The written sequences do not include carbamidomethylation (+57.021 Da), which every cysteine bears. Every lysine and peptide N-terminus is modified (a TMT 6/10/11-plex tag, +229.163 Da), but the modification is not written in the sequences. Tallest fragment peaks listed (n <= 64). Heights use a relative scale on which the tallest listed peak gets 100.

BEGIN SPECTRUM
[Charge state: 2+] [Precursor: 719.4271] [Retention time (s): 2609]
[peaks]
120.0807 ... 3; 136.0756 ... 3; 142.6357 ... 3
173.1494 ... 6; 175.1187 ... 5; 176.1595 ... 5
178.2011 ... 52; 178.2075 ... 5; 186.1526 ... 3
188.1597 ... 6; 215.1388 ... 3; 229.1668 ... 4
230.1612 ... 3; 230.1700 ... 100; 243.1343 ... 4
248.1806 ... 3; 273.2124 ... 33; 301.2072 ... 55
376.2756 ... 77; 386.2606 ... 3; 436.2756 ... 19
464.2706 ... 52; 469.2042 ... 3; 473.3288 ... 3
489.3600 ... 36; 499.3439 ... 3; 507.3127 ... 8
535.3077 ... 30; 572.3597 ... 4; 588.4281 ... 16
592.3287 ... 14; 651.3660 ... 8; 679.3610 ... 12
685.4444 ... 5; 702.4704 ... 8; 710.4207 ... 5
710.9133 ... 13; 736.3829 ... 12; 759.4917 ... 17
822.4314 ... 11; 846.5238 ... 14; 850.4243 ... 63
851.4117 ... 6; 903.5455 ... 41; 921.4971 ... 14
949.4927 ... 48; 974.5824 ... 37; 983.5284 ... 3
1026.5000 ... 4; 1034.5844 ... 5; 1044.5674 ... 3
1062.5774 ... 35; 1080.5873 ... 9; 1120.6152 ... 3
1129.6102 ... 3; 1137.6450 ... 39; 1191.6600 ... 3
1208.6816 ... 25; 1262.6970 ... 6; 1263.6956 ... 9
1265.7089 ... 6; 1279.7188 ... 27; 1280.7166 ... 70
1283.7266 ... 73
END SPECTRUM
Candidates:
1. AYAGSGNVLK - firm
Modifications: only the fixed ones | Chemical formula: C59[13C]8H110N14[15N]2O18 | Cleavages seen: 9 of 9 | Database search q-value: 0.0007 | Protein's organism: Mus musculus | Observed mass: 1436.840 Da | Peptide ends: one end was not made by the enzyme
Peak identities:
m/z 136.0756: Imm-Y
m/z 230.1700: whole tag
m/z 273.2124: a1
m/z 301.2072: b1
m/z 376.2756: y1
m/z 436.2756: a2
m/z 464.2706: b2
m/z 489.3600: y2
m/z 507.3127: a3
m/z 535.3077: b3
m/z 588.4281: y3
m/z 592.3287: b4
m/z 651.3660: a5
m/z 679.3610: b5
m/z 685.4444: y4-NH3
m/z 702.4704: y4
m/z 710.4207: precursor-H2O^2
m/z 710.9133: precursor-NH3^2
m/z 736.3829: b6
m/z 759.4917: y5
m/z 822.4314: a7
m/z 846.5238: y6
m/z 850.4243: b7
m/z 903.5455: y7
m/z 921.4971: a8
m/z 949.4927: b8
m/z 974.5824: y8
m/z 1034.5844: a9
m/z 1044.5674: b9-H2O
m/z 1062.5774: b9
m/z 1120.6152: y9-NH3
m/z 1137.6450: y9

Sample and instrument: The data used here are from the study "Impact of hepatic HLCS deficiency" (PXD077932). Sampled organism(s): Mus musculus. Peptides were generated by digestion with trypsin. MS/MS on Orbitrap Fusion Lumos, fragmentation by HCD.